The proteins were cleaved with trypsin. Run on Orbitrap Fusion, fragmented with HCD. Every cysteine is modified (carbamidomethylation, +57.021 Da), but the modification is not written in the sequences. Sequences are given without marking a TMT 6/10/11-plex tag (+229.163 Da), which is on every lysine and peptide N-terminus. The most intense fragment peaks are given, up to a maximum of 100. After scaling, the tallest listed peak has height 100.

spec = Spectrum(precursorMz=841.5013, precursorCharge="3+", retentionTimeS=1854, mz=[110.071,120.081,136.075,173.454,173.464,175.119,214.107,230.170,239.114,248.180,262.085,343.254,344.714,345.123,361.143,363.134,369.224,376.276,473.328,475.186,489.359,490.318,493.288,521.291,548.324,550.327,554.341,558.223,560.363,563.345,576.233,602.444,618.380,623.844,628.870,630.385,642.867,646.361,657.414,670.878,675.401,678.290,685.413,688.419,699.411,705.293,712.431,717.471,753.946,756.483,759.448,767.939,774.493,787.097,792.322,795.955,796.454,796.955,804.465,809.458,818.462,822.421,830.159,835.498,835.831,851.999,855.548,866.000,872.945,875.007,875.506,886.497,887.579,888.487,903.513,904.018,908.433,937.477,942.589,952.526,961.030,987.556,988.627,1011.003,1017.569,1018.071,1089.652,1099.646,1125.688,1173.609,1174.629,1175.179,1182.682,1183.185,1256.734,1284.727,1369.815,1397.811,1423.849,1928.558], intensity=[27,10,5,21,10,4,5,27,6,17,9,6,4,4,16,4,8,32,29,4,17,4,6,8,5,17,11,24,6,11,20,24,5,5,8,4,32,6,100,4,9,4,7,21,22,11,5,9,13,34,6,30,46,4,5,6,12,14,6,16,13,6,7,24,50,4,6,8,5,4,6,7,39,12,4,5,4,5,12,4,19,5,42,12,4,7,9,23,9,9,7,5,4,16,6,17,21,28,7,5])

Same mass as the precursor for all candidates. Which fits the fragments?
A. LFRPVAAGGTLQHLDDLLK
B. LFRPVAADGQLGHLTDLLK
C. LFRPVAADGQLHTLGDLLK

Choose C, LFRPVAADGQLHTLGDLLK. The b and y ions that match come to 9 for A, 20 for B and 25 for C.

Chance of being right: 99%
Matched peaks: y1 at 376.276, y2 at 489.359, y3 at 602.444, y4 at 717.471, y5 at 774.493, y6 at 887.579, y7 at 988.627, y8 at 1125.688, y8 2+ at 563.345, y11 at 1423.849, y11 2+ at 712.431, b1 at 343.254, b2 at 490.318, b8 at 1099.646, b8 2+ at 550.327, b10 at 1284.727, b10 2+ at 642.867, b11 at 1397.811, b11 2+ at 699.411, b12 2+ at 767.939, b13 2+ at 818.462, b14 2+ at 875.007, b15 2+ at 903.513, b16 2+ at 961.030, b17 2+ at 1017.569, y5-H2O at 756.483, y8-H2O 2+ at 554.341, y10-NH3 2+ at 675.401, y13-H2O 2+ at 796.454, b13-H2O 2+ at 809.458, b14-H2O 2+ at 866.000, a10 at 1256.734, a11 at 1369.815, precursor-H2O 3+ at 835.498, precursor-NH3 3+ at 835.831, int(HT) at 239.114, imm. H at 110.071, imm. F at 120.081, tag ion at 230.170, y13-H2O 2+ isotope at 796.955, b14 2+ isotope at 875.506, b15 2+ isotope at 904.018, b17 2+ isotope at 1018.071